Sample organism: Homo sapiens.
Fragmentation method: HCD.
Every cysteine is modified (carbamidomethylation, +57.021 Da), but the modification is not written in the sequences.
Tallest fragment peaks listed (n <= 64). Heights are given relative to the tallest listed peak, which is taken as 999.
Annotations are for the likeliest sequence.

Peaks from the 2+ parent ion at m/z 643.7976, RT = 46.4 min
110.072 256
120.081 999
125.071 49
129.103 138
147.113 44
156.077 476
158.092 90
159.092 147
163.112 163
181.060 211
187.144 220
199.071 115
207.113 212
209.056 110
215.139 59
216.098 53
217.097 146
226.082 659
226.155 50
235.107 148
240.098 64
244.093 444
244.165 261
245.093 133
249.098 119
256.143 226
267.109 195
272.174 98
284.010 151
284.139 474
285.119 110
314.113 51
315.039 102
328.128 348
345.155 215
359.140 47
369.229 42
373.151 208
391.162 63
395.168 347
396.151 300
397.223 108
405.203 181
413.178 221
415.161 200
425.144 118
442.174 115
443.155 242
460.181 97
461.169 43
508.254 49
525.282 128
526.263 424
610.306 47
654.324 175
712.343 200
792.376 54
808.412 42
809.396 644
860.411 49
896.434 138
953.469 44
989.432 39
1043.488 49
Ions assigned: [(156.08, "y1"), (285.12, "y2"), (413.18, "y3"), (526.26, "y4"), (712.34, "y5"), (809.40, "y6"), (405.20, "y6++"), (896.43, "y7"), (1043.49, "y8"), (244.09, "b2"), (391.16, "b3"), (267.11, "y2-H2O"), (395.17, "y3-H2O"), (396.15, "y3-NH3"), (508.25, "y4-H2O"), (792.38, "y6-NH3"), (226.08, "b2-H2O"), (373.15, "b3-H2O"), (460.18, "b4-H2O"), (461.17, "b4-NH3"), (216.10, "a2"), (207.11, "internal-FS-CO"), (217.10, "internal-FS-H2O"), (235.11, "internal-FS"), (256.14, "internal-PW-CO"), (284.14, "internal-PW"), (397.22, "internal-PWI"), (525.28, "internal-PWIQ"), (654.32, "internal-PWIQQ(deam)"), (110.07, "Imm-H"), (120.08, "Imm-F"), (159.09, "Imm-W")]
Top hit: ENFSPWIQQ(deam)H
Match confidence: moderate, 75%
Other candidates: ENFSPWIQ(deam)QH [very weak, 15%]
Source protein: Apoptosis facilitator Bcl-2-like protein 14 (BCL2L14, Q9BZR8)
Position in protein: 303-312
Taxon: Homo sapiens
Measured neutral mass: 1285.581 Da